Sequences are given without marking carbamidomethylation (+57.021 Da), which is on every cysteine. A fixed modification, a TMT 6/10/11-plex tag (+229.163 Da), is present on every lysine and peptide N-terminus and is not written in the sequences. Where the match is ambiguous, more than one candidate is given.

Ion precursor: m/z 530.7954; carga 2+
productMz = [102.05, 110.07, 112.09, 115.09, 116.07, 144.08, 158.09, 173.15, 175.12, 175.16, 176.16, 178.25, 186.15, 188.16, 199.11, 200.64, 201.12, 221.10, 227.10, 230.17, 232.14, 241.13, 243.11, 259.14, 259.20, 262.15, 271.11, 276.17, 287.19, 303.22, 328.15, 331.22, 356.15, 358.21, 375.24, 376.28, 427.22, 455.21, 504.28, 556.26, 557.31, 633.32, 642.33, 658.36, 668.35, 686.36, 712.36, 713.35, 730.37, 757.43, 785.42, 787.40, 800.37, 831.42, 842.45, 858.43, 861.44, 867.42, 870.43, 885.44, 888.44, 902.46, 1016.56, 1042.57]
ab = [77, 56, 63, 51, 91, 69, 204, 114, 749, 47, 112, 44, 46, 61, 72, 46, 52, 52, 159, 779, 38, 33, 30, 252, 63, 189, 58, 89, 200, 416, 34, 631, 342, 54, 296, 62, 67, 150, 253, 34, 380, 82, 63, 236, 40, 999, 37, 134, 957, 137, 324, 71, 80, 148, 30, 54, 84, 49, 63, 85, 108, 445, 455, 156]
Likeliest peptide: TPEEVTR
Probability: 99%
Other candidates: none
Mods: only the fixed ones; Precursor mass error: -0.1 ppm; Bonds covered: 6 of 6; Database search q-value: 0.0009; From protein: Arginase-1 (ARG1, P05089); Protein's organism: Homo sapiens; Observed mass: 1059.576 Da; Stretches of unproven order: none
Annotated peaks: 102.05: imm. E, 112.09: imm. R-17, 158.09: y1-17, 175.12: y1, 199.11: PE-28 internal, 201.12: VT internal, 227.10: PE internal, 230.17: tag ion, 259.14: y2-17, 276.17: y2, 303.22: a1, 331.22: b1, 356.15: PEE internal, 358.21: y3-17, 375.24: y3, 455.21: PEEV internal, 504.28: y4, 556.26: PEEVT internal, 557.31: b3, 633.32: y5, 658.36: a4, 668.35: b4-18, 686.36: b4, 712.36: y6-18, 713.35: y6-17, 730.37: y6, 757.43: a5, 785.42: b5

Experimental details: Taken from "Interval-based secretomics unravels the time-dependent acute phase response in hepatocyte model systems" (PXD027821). Sample source (organism): Homo sapiens. Conditions of this sample: material: secretome (cell culture supernatant). Protease for the digest: trypsin. MS/MS acquired on Q Exactive.